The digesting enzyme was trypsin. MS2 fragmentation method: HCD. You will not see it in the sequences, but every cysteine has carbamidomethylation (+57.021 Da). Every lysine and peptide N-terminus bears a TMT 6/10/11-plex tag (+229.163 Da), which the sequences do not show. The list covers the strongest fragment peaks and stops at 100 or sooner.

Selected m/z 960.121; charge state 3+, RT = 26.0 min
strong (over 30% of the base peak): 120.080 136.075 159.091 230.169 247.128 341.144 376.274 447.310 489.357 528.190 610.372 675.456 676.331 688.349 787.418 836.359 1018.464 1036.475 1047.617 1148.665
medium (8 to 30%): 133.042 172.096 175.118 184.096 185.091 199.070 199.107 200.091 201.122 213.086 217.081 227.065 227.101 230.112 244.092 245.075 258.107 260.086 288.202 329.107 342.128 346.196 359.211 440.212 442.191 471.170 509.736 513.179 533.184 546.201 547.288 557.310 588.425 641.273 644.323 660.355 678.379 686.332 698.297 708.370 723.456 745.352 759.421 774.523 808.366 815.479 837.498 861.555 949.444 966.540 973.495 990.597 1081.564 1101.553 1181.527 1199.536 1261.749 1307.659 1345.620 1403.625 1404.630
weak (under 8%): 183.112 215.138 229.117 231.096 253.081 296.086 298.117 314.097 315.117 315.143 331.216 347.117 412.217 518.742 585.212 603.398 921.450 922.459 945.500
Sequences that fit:
- EPTMVWQEDPEPEDENLYAK, 90%
Mods: only the fixed ones | Explained intensity: 37% | Cleavages seen: 15 of 19 | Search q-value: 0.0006
Interpreted peaks: 136.075 immonium Y, 159.091 immonium W, 230.169 cleaved tag, 331.216 a1, 342.128 int. EDP, 359.211 b1, 376.274 y1, 447.310 y2, 471.170 int. EDPE, 557.310 b3, 585.212 int. PEDEN, 610.372 y3, 660.355 a4, 688.349 b4, 698.297 int. PEDENL, 723.456 y4, 759.421 a5, 787.418 b5, 837.498 y5, 945.500 a6, 966.540 y6, 973.495 b6, 1081.564 y7, 1101.553 b7, 1307.659 y9, 1345.620 b9